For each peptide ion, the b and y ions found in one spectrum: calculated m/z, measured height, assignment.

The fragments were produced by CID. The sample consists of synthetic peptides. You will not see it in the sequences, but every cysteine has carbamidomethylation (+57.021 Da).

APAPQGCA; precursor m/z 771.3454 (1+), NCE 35
1) 532.22 : 100% [y5]
2) 603.26 : 22% [y6]
3) 682.30 : 13% [b7]
4) 700.31 : 5% [y7]
5) 522.27 : 4% [b6]
6) 465.25 : 3% [b5]
7) 435.17 : 2% [y4]

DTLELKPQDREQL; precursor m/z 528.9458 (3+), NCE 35
1) 684.88 : 100% [y11(2+)]
2) 628.34 : 96% [y10(2+)]
3) 563.81 : 55% [y9(2+)]
4) 507.27 : 37% [y8(2+)]
5) 217.08 : 15% [b2]
6) 459.21 : 12% [b4]
7) 443.22 : 9% [y7(2+)]
8) 727.37 : 6% [b12(2+)]
9) 572.29 : 5% [b5]
10) 330.17 : 4% [b3]
11) 463.25 : 4% [b8(2+)]
12) 520.77 : 4% [b9(2+)]
13) 700.39 : 2% [b6]
14) 885.44 : 2% [y7]
15) 660.33 : 1% [y5]

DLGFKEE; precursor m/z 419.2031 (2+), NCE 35
1) 609.29 : 100% [y5]
2) 229.12 : 38% [b2]
3) 405.20 : 10% [y3]
4) 552.27 : 10% [y4]
5) 286.14 : 5% [b3]
6) 361.69 : 4% [y6(2+)]
7) 433.21 : 4% [b4]
8) 690.35 : 3% [b6]
9) 148.06 : 2% [y1]

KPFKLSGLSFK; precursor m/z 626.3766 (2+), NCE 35
1) 562.33 : 100% [y10(2+)]
2) 1123.65 : 54% [y10]
3) 879.53 : 49% [y8]
4) 751.43 : 47% [y7]
5) 1026.60 : 43% [y9]
6) 1105.64 : 27% [b10]
7) 553.32 : 21% [b10(2+)]
8) 638.35 : 21% [y6]
9) 614.40 : 18% [b5]
10) 513.80 : 14% [y9(2+)]
11) 551.32 : 13% [y5]
12) 871.54 : 13% [b8]
13) 958.57 : 12% [b9]
14) 373.22 : 11% [b3]
15) 226.15 : 10% [b2]
16) 381.21 : 9% [y3]
17) 701.43 : 9% [b6]
18) 294.18 : 8% [y2]
19) 501.32 : 7% [b4]
20) 276.16 : 6% [y5(2+)]
21) 440.27 : 6% [y8(2+)]
22) 479.79 : 6% [b9(2+)]
23) 494.30 : 4% [y4]
24) 758.46 : 4% [b7]
25) 436.27 : 1% [b8(2+)]

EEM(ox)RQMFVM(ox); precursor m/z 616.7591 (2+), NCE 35
1) 1067.46 : 100% [b8]
2) 265.12 : 70% [y2]
3) 412.19 : 67% [y3]
4) 968.40 : 64% [b7]
5) 821.33 : 55% [b6]
6) 534.24 : 29% [b8(2+)]
7) 543.23 : 21% [y4]
8) 690.29 : 10% [b5]
9) 484.70 : 9% [b7(2+)]
10) 827.39 : 8% [y6]
11) 562.23 : 6% [b4]
12) 974.43 : 6% [y7]
13) 487.72 : 5% [y7(2+)]
14) 552.24 : 5% [y8(2+)]
15) 671.29 : 4% [y5]
16) 259.09 : 2% [b2]
17) 406.13 : 2% [b3]
18) 411.17 : 1% [b6(2+)]

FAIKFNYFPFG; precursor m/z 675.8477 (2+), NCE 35
1) 1031.53 : 100% [b8]
2) 320.16 : 48% [y3]
3) 884.47 : 25% [b7]
4) 467.23 : 22% [y4]
5) 564.80 : 16% [b9(2+)]
6) 638.33 : 12% [b10(2+)]
7) 630.29 : 9% [y5]
8) 891.40 : 8% [y7]
9) 566.79 : 5% [y9(2+)]
10) 721.40 : 5% [b6]
11) 1019.50 : 5% [y8]
12) 1132.58 : 5% [y9]
13) 516.27 : 4% [b8(2+)]
14) 223.11 : 3% [y2]
15) 607.36 : 3% [b5]
16) 744.34 : 3% [y6]
17) 460.29 : 2% [b4]
18) 510.25 : 2% [y8(2+)]
19) 602.31 : 2% [y10(2+)]

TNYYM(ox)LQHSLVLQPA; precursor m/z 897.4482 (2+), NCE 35
1) 804.40 : 100% [b13(2+)]
2) 683.83 : 46% [b11(2+)]
3) 740.37 : 34% [b12(2+)]
4) 1607.79 : 34% [b13]
5) 1366.65 : 26% [b11]
6) 1479.73 : 25% [b12]
7) 852.92 : 19% [b14(2+)]
8) 1267.58 : 10% [b10]
9) 634.29 : 6% [b10(2+)]
10) 789.90 : 6% [y13(2+)]
11) 864.49 : 4% [y8]
12) 315.17 : 3% [y3]
13) 428.25 : 2% [y4]
14) 527.32 : 2% [y5]
15) 626.84 : 2% [y11(2+)]
16) 689.26 : 2% [b5]
17) 708.37 : 2% [y12(2+)]
18) 727.43 : 1% [y7]
19) 802.34 : 1% [b6]
20) 846.92 : 1% [y14(2+)]

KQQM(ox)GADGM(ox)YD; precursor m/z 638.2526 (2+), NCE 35
1) 571.73 : 100% [b10(2+)]
2) 979.40 : 99% [b9]
3) 660.31 : 57% [b6]
4) 616.19 : 51% [y5]
5) 297.11 : 49% [y2]
6) 775.34 : 45% [b7]
7) 490.20 : 28% [b9(2+)]
8) 532.25 : 24% [b4]
9) 744.25 : 21% [y7]
10) 891.29 : 21% [y8]
11) 501.16 : 17% [y4]
12) 1019.34 : 15% [y9]
13) 832.36 : 13% [b8]
14) 385.22 : 10% [b3]
15) 444.14 : 10% [y3]
16) 589.28 : 9% [b5]
17) 687.23 : 7% [y6]
18) 257.16 : 6% [b2]
19) 1147.40 : 3% [y10]
20) 295.14 : 2% [b5(2+)]
21) 330.66 : 1% [b6(2+)]
22) 416.68 : 1% [b8(2+)]

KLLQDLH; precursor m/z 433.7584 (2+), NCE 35
1) 598.36 : 100% [b5]
2) 269.16 : 93% [y2]
3) 738.41 : 41% [y6]
4) 625.33 : 40% [y5]
5) 156.08 : 38% [y1]
6) 711.44 : 30% [b6]
7) 384.19 : 8% [y3]
8) 512.25 : 6% [y4]
9) 242.19 : 5% [b2]
10) 355.27 : 5% [b3]
11) 356.22 : 4% [b6(2+)]
12) 369.71 : 2% [y6(2+)]
13) 483.33 : 2% [b4]

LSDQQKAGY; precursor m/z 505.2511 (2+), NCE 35
1) 809.38 : 100% [y7]
2) 771.40 : 68% [b7]
3) 438.23 : 53% [y4]
4) 566.29 : 51% [y5]
5) 239.10 : 50% [y2]
6) 828.42 : 47% [b8]
7) 405.19 : 45% [y7(2+)]
8) 182.08 : 42% [y1]
9) 896.41 : 38% [y8]
10) 201.12 : 32% [b2]
11) 694.35 : 26% [y6]
12) 700.36 : 26% [b6]
13) 444.21 : 24% [b4]
14) 448.71 : 22% [y8(2+)]
15) 572.27 : 22% [b5]
16) 310.14 : 14% [y3]
17) 316.15 : 14% [b3]
18) 414.71 : 14% [b8(2+)]
19) 347.68 : 5% [y6(2+)]
20) 386.20 : 4% [b7(2+)]

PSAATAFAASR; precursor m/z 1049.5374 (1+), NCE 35
1) 788.39 : 100% [b9]
2) 717.36 : 93% [b8]
3) 646.32 : 84% [b7]
4) 865.45 : 80% [y9]
5) 622.33 : 75% [y6]
6) 499.25 : 71% [b6]
7) 875.43 : 64% [b10]
8) 794.42 : 60% [y8]
9) 723.38 : 47% [y7]
10) 551.29 : 45% [y5]
11) 952.48 : 45% [y10]
12) 327.17 : 35% [b4]
13) 404.23 : 33% [y4]
14) 428.21 : 31% [b5]
15) 333.19 : 18% [y3]

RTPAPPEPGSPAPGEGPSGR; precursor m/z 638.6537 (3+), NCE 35
1) 583.28 : 100% [y13(2+)]
2) 749.39 : 63% [b7]
3) 579.80 : 52% [b12(2+)]
4) 462.73 : 50% [y10(2+)]
5) 378.69 : 49% [y8(2+)]
6) 495.75 : 41% [b10(2+)]
7) 756.36 : 41% [y8]
8) 924.45 : 24% [y10]
9) 990.50 : 21% [b10]
10) 426.25 : 12% [b4]
11) 744.86 : 12% [y16(2+)]
12) 473.25 : 11% [y5]
13) 1158.59 : 11% [b12]
14) 721.36 : 9% [b15(2+)]
15) 827.40 : 5% [y9]
16) 506.25 : 4% [y11(2+)]
17) 659.31 : 4% [y7]
18) 416.23 : 3% [y4]
19) 544.28 : 3% [b11(2+)]
20) 602.29 : 3% [y6]
21) 628.33 : 3% [b13(2+)]
22) 828.90 : 3% [y18(2+)]
23) 903.47 : 3% [b9]
24) 1165.56 : 3% [y13]
25) 375.20 : 2% [b7(2+)]
26) 423.73 : 2% [b8(2+)]
27) 452.24 : 2% [b9(2+)]
28) 523.30 : 2% [b5]
29) 1011.49 : 2% [y11]
30) 310.68 : 1% [b6(2+)]
31) 620.35 : 1% [b6]
32) 656.84 : 1% [b14(2+)]

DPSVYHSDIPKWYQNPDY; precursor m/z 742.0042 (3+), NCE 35
1) 858.90 : 100% [b14(2+)]
2) 508.20 : 31% [y4]
3) 1014.45 : 22% [b9]
4) 699.31 : 19% [b6]
5) 794.88 : 14% [b13(2+)]
6) 913.41 : 13% [y14(2+)]
7) 1021.97 : 8% [b17(2+)]
8) 605.78 : 7% [y9(2+)]
9) 713.34 : 7% [b12(2+)]
10) 915.93 : 7% [b15(2+)]
11) 620.30 : 6% [b11(2+)]
12) 662.32 : 6% [y10(2+)]
13) 636.26 : 5% [y5]
14) 719.84 : 5% [y11(2+)]
15) 556.26 : 3% [b10(2+)]
16) 799.33 : 3% [y6]
17) 901.37 : 3% [b8]
18) 962.95 : 3% [y15(2+)]
19) 1006.46 : 3% [y16(2+)]
20) 300.12 : 2% [b3]
21) 394.16 : 2% [y3]
22) 786.34 : 2% [b7]
23) 831.88 : 2% [y13(2+)]
24) 985.41 : 2% [y7]
25) 297.11 : 1% [y2]
26) 557.25 : 1% [y8(2+)]
27) 562.25 : 1% [b5]
28) 763.35 : 1% [y12(2+)]
29) 1210.55 : 1% [y9]